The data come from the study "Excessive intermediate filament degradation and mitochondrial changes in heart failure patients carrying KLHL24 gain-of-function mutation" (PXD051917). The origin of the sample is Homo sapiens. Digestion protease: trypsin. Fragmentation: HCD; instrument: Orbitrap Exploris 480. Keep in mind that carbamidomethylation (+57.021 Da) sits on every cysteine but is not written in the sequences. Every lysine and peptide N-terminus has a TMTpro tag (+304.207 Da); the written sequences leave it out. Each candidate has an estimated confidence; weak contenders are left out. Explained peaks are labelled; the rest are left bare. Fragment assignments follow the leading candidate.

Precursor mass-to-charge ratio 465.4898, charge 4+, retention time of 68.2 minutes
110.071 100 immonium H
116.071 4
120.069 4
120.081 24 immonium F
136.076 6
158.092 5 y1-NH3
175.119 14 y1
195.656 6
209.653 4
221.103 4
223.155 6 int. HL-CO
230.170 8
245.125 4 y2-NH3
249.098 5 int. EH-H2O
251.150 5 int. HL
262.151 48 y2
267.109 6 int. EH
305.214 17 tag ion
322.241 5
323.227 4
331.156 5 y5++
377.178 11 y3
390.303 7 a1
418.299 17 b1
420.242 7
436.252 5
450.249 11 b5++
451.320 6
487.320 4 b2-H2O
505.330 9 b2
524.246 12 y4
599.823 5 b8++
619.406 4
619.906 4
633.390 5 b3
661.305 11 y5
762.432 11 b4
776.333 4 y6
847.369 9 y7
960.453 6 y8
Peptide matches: {"ISQEHLADHFDSR": 0.99}
Formula: C74[13C]7H124N22[15N]2O26 | Error: +0.4 ppm | Share of listed intensity explained: 84% | Cleavages seen: 12 of 12 | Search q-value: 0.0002